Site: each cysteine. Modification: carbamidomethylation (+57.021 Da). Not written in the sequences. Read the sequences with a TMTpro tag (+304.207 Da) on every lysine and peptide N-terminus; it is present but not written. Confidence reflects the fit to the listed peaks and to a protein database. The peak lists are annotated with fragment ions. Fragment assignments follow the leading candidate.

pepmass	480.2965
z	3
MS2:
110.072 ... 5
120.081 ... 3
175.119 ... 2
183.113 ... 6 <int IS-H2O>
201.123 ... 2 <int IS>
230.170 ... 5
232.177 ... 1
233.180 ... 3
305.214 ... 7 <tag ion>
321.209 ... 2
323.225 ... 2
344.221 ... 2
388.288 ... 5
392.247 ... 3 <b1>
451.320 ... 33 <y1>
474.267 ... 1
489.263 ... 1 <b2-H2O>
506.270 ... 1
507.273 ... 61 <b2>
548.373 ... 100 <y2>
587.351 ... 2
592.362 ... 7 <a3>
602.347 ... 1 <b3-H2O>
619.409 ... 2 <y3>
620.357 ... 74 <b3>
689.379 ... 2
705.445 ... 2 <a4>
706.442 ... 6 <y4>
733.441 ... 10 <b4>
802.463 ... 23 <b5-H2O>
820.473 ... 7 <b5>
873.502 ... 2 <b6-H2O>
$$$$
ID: SDLISAPK, confident, 99%
Formula: C52[13C]14H113N11[15N]4O19
Explained intensity: 91%
Cleavages seen: 7 of 7
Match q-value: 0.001
Protein: Coronin (CORO1C, A0A9F2WEE3)
Protein's organism: Python bivittatus
Precursor neutral mass: 1437.868 Da

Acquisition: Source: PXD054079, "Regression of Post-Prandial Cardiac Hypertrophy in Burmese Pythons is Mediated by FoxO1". The sample was sourced from Python bivittatus. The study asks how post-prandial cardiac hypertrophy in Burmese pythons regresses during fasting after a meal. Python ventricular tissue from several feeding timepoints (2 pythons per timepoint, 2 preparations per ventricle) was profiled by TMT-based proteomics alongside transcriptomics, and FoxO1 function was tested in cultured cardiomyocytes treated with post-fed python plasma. Recorded for this sample: material: heart ventricle tissue; mixed: pooled feeding timepoints (TMT multiplex). The sample was digested using trypsin. Run on Q Exactive HF-X. Multiply charged fragments may be listed at their singly charged m/z, since the data were charge-deconvoluted.